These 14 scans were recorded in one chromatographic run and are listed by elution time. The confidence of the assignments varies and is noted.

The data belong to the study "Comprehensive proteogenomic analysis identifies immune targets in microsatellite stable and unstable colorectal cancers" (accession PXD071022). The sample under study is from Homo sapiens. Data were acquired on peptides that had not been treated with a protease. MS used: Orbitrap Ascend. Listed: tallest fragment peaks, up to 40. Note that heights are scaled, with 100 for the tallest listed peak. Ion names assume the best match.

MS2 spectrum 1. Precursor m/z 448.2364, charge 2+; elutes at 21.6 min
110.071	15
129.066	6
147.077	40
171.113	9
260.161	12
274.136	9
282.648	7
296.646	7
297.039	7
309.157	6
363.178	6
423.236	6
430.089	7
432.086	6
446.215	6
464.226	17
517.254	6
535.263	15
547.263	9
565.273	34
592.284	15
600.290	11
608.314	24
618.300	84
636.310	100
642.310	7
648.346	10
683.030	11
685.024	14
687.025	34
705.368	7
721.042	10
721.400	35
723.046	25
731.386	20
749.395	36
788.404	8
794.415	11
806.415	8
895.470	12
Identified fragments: 147.077: y2 | 260.161: y3 | 794.415: y8 | 464.226: b4 | 565.273: b5 | 636.310: b6 | 749.395: b7 | 806.415: b8 | 129.066: y2-H2O | 309.157: b3-H2O | 446.215: b4-H2O | 547.263: b5-H2O | 274.136: b5-H2O++ | 618.300: b6-H2O | 731.386: b7-H2O | 788.404: b8-H2O | 171.113: a2 | 608.314: a6 | 721.400: a7 | 895.470: prec | 363.178: internal-PQH | 423.236: internal-HTAI | 535.263: internal-PQHTA | 648.346: internal-PQHTAI | 110.071: imm H
Candidate sequences:
- TPQHTAIGA: 0.99
Chemical formula: C38H62N12O13

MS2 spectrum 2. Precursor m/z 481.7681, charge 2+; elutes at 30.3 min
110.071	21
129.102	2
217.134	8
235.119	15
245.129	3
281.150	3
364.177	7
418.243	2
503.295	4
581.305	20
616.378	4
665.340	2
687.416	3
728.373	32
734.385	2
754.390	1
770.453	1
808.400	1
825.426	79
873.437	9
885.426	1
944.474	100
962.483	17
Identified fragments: 503.295: y4 | 616.378: y5 | 687.416: y6 | 770.453: y7-H2O
Candidate sequences:
- SSTAITRQV: 0.90
Chemical formula: C39H71N13O15
Further peaks fit a co-eluting peptide: HPFYTRAA (2+), giving 235.119: b2 | 418.243: y4 | 581.305: y5 | 728.373: y6 | 825.426: y7 | 873.437: b7

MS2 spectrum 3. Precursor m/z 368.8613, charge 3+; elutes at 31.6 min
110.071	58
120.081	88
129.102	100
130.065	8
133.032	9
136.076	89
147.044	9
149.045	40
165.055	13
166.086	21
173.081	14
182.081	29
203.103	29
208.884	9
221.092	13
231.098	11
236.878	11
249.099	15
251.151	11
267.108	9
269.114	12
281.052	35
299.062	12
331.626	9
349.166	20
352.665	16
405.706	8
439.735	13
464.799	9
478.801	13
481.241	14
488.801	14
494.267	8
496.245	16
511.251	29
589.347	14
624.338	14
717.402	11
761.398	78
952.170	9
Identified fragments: 182.081: y1 | 269.114: y2 | 511.251: y4 | 624.338: y5 | 761.398: y6 | 496.245: y8++ | 481.241: b4 | 110.071: imm H | 136.076: imm Y
Candidate sequences:
- LTEHLKNSY: 0.99
Chemical formula: C49H77N13O16

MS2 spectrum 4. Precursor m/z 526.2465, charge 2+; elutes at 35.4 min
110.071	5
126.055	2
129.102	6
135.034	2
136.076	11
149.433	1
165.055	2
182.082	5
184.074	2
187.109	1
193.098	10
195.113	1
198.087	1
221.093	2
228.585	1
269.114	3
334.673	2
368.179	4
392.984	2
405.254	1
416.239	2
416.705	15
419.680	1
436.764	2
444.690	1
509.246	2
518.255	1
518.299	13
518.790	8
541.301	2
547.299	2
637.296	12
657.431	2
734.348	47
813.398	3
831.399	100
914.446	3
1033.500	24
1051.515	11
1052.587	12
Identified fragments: 182.082: y1 | 269.114: y2 | 637.296: y5 | 734.348: y6 | 831.399: y7 | 221.093: b2 | 813.398: y7-H2O | 193.098: a2 | 195.113: internal-PP | 136.076: imm Y
Candidate sequences:
- GYPPPRDSY: 0.99
Chemical formula: C48H66N12O15

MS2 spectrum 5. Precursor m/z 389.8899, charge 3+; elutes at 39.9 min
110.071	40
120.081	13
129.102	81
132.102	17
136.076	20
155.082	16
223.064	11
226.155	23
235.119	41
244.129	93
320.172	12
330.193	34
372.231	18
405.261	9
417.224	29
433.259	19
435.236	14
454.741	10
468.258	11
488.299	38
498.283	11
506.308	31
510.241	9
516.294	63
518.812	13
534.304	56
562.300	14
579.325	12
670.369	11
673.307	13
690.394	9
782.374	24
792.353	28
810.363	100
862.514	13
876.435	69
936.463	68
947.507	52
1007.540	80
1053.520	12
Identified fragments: 320.172: b2 | 433.259: b3 | 562.300: b4 | 690.394: b5 | 405.261: a3 | 534.304: a4 | 136.076: imm Y
Candidate sequences:
- RYLEKSIKM: 0.90
Chemical formula: C52H90N14O14S

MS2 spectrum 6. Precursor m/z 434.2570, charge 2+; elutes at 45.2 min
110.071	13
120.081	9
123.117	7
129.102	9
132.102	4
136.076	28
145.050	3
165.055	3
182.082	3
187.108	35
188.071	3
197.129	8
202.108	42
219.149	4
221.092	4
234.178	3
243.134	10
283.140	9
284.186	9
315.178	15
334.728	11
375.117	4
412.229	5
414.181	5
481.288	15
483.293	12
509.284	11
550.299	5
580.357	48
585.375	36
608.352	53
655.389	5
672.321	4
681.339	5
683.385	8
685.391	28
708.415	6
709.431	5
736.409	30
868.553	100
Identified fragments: 132.102: y1 | 709.431: y6 | 315.178: b3 | 412.229: b4 | 509.284: b5 | 608.352: b6 | 736.409: b7 | 243.134: y2-NH3 | 481.288: a5 | 580.357: a6 | 708.415: a7
Candidate sequences:
- ASRPPVQI: 0.99
Chemical formula: C38H66N12O11

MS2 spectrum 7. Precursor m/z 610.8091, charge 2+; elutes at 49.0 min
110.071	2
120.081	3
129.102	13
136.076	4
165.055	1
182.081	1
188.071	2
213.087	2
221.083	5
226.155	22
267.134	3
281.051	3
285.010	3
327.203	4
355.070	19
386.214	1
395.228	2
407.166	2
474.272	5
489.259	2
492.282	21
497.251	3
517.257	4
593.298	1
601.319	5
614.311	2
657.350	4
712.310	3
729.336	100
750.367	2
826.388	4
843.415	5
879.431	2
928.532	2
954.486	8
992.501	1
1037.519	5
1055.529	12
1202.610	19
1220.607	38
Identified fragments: 267.134: y2 | 395.228: y3 | 492.282: y4 | 386.214: b3 | 517.257: b4 | 614.311: b5 | 729.336: b6 | 826.388: b7 | 954.486: b8 | 1055.529: b9 | 474.272: y4-H2O | 712.310: b6-NH3 | 1037.519: b9-H2O | 489.259: a4 | 1220.607: prec | 213.087: internal-PD | 226.155: internal-PK | 327.203: internal-PKT | 120.081: imm F
Candidate sequences:
- RTQMPDPKTF: 0.99
Chemical formula: C53H85N15O16S

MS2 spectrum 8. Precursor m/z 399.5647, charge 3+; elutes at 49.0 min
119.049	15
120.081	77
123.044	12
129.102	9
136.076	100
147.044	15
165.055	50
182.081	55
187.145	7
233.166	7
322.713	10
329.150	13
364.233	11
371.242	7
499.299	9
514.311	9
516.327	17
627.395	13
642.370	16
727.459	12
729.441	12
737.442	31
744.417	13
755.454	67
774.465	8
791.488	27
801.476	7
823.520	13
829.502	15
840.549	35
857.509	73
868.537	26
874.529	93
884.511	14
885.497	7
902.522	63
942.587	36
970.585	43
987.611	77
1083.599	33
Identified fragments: 182.081: y1 | 329.150: y2 | 1083.599: y8 | 371.242: b3 | 499.299: b4 | 627.395: b5 | 755.454: b6 | 868.537: b7 | 737.442: b6-H2O | 187.145: a2 | 727.459: a6 | 514.311: internal-TRQK | 120.081: imm F | 136.076: imm Y
Candidate sequences:
- ITRQKQLFY: 0.99
Chemical formula: C56H89N15O14

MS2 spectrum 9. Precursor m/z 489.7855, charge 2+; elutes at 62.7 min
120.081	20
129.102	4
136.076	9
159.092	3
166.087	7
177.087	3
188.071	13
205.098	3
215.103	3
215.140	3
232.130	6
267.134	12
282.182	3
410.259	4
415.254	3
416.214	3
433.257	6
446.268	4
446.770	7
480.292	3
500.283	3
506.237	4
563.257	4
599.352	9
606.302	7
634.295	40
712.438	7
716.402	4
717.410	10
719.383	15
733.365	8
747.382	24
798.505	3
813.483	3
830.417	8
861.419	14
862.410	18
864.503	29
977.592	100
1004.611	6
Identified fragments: 166.087: y1 | 267.134: y2 | 500.283: b4 | 599.352: b5 | 712.438: b6 | 813.483: b7 | 120.081: imm F
Candidate sequences:
- TERLVLTF: 0.40
- VSKGQVITF: 0.20
- VKVNGTITF: 0.20

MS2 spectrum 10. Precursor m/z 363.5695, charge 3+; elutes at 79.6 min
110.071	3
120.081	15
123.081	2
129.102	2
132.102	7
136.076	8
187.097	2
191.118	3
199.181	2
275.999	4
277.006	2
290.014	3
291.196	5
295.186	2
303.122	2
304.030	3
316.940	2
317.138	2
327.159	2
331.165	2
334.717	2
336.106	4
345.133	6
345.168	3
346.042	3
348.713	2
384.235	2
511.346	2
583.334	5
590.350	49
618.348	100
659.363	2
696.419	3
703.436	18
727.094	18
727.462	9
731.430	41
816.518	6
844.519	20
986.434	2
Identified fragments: 132.102: y1 | 384.235: b3 | 618.348: b5 | 731.430: b6 | 844.519: b7 | 120.081: b2-NH3++ | 590.350: a5 | 703.436: a6 | 816.518: a7 | 110.071: imm H
Candidate sequences:
- VRQPHILLL: 0.95
Chemical formula: C51H89N15O11

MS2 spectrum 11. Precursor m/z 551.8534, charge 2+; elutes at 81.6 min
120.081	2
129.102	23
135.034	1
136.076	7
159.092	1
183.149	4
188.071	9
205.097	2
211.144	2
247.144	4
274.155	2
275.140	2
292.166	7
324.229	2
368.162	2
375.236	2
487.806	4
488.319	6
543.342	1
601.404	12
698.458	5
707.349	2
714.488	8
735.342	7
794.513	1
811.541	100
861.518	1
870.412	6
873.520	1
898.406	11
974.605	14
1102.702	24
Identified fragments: 375.236: y3 | 488.319: y4 | 601.404: y5 | 714.488: y6 | 811.541: y7 | 974.605: y8 | 487.806: y8++ | 292.166: b2 | 794.513: y7-NH3 | 274.155: b2-H2O | 275.140: b2-NH3 | 543.342: prec-NH3++ | 1102.702: prec | 183.149: internal-PL-CO | 211.144: internal-PL | 324.229: internal-PLL | 136.076: imm Y
Candidate sequences:
- KYPLLISRI: 0.99
Chemical formula: C53H91N13O12

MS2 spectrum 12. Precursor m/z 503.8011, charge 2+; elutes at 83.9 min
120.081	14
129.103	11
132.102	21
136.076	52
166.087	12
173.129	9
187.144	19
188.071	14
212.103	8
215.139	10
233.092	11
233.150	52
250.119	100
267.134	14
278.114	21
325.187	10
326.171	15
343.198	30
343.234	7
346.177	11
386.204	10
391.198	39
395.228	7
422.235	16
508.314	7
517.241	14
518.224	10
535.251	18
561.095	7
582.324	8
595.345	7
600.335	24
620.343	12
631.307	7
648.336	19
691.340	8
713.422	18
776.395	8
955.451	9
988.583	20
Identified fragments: 166.087: y1 | 267.134: y2 | 395.228: y3 | 508.314: y4 | 386.204: b4 | 595.345: b6-NH3 | 120.081: imm F
Candidate sequences:
- QAVSLLKTF: 0.90
Chemical formula: C47H79N11O13
Further peaks fit a co-eluting peptide: NYISGIQTI (2+), giving 132.102: y1 | 233.150: y2 | 278.114: b2 | 391.198: b3 | 535.251: b5 | 648.336: b6 | 776.395: b7

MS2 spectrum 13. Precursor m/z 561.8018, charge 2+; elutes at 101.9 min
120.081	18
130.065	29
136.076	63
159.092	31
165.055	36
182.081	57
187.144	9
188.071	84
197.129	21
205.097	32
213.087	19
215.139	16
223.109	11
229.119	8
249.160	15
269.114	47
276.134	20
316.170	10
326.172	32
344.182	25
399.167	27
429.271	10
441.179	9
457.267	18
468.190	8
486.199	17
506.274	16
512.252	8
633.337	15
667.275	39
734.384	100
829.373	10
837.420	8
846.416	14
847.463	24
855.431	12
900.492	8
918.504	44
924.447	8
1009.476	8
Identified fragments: 205.097: y1 | 276.134: y2 | 506.274: b5 | 734.384: b7 | 847.463: b8 | 918.504: b9 | 900.492: b9-H2O | 159.092: imm W
Candidate sequences:
- HTAPVLDIAW: 0.90
Chemical formula: C53H79N13O14
Further peaks fit a co-eluting peptide: LTELPDWSY (2+), giving 182.081: y1 | 215.139: b2 | 269.114: y2 | 344.182: b3 | 457.267: b4 | 667.275: y5 | 855.431: b7

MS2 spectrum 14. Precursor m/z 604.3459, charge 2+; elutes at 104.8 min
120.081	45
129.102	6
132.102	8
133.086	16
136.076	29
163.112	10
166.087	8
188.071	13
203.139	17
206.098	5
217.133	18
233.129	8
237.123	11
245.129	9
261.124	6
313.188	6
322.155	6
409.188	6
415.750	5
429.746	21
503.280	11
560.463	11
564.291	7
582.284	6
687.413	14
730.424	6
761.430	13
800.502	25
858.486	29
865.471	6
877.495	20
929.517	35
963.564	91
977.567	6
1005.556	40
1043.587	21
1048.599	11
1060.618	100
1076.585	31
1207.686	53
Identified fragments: 132.102: y1 | 203.139: y2 | 687.413: y6 | 800.502: y7 | 963.564: y8 | 1060.618: y9 | 245.129: b2 | 877.495: b7 | 1005.556: b8 | 503.280: b8++ | 1076.585: b9 | 313.188: y3-H2O | 1043.587: y9-NH3 | 217.133: a2 | 1048.599: a9 | 1207.686: prec | 233.129: internal-PY-CO | 261.124: internal-PY | 730.424: internal-PYLRSL | 120.081: imm F | 136.076: imm Y
Candidate sequences:
- FPYLRSLQAL: 0.99
Chemical formula: C58H90N14O14